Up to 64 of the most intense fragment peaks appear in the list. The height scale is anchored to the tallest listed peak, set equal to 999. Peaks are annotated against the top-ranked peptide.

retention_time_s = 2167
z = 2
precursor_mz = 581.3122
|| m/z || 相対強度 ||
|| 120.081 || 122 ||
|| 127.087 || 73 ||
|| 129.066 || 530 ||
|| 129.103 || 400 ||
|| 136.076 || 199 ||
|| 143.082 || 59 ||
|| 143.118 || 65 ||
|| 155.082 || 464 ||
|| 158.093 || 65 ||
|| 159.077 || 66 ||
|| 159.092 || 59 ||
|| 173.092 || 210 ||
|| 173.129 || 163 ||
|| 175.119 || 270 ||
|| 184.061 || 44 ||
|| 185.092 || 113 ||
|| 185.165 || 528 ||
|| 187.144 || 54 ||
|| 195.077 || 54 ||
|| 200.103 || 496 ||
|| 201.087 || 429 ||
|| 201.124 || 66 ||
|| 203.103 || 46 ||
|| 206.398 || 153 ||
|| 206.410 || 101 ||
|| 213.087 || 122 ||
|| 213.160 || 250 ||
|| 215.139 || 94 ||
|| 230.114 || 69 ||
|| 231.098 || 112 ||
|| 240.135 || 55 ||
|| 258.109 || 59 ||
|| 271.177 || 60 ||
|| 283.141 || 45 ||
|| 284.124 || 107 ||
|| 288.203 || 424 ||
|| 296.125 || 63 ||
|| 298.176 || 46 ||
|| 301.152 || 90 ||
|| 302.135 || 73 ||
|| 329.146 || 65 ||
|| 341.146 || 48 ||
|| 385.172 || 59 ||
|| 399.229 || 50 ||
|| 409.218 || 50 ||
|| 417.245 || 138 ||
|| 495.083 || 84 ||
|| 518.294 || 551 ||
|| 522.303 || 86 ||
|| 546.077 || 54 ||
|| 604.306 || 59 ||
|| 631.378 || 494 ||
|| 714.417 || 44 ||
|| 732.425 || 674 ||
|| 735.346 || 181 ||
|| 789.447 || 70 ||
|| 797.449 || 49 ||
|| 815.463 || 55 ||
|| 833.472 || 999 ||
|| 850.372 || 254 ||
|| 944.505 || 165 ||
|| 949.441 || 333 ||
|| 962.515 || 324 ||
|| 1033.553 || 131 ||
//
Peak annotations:
833.472 → y7
732.425 → y6
518.294 → y4
129.066 → b2
200.103 → b3
631.378 → y5
201.087 → AE internal
288.203 → y2
962.515 → y8
175.119 → y1
173.092 → AE-CO internal
944.505 → y8-H2O
417.245 → y3
1033.553 → y9
213.087 → ET-H2O internal
185.092 → TT-H2O internal
231.098 → ET internal
284.124 → AET-H2O internal
215.139 → TL internal
301.152 → a4
302.135 → AET internal
158.093 → y1-NH3
329.146 → b4
271.177 → y2-NH3
143.082 → AA internal
815.463 → y7-H2O
187.144 → TL-CO internal
203.103 → TT internal
714.417 → y6-H2O
Peptide matches:
1) GAAETTLTELR	99%
Monoisotopic mass: 1160.6037 Da; Precursor error: +5.3 ppm; Bonds covered: 9 of 10; Precursor neutral mass: 1160.610 Da; Cleavage: one end was not made by the enzyme

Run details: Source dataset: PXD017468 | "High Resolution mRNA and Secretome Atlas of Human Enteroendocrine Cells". Origin (species): Homo sapiens. Conditions of this sample: material: organoid conditioned medium; treatment: forskolin; dose: 10 µM; time: 24 h secretion after 5 days differentiation; extract: 10 kDa filtrate, endogenous peptides. Cleavage enzyme: trypsin. Spectra were recorded on Q Exactive HF using HCD fragmentation.